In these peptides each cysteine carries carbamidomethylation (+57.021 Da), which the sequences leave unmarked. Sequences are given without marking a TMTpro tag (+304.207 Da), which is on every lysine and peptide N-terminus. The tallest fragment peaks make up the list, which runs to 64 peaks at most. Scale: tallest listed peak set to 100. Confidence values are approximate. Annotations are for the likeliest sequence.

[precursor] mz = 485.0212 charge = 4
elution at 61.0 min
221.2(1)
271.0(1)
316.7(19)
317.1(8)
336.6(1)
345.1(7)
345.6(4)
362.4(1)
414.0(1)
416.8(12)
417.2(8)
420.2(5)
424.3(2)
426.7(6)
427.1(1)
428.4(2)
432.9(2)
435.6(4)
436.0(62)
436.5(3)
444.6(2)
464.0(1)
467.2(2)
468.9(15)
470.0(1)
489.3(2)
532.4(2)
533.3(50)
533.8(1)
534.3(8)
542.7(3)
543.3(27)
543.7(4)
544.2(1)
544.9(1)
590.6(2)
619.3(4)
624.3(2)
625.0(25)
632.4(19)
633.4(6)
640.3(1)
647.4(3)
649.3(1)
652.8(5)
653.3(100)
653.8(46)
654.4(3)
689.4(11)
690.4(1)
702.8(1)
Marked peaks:
mz,ion
619.3,y3 +PAK
428.4,y5^2+ +VH
543.3,y7^2+ +DD
625.0,y8^2+ +Y
416.8,y8^3+
653.3,y9^2+ +G
436.0,y9^3+
468.9,y10^3+ +V
420.2,b1 +D
533.3,b2 +I
632.4,b3 +V
316.7,b3^2+
689.4,b4 +G
633.4,b3 M+1
690.4,b4 M+1
Best hit: DIVGYDDVHPAK (very strong, 99%)
PTMs: only the fixed ones | Chemical formula: C75[13C]14H139N17[15N]4O26 | Cleavages seen: 7 of 11 | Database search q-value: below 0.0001 | Organism: Streptomyces formicae

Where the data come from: The material is from Streptomyces formicae. Sample conditions: material: whole-cell biomass; medium: SFM agar; time: 5 days growth. Proteolysis was carried out with trypsin. Acquired on Orbitrap Eclipse with CID. Fragment tolerance: 0.5 m/z.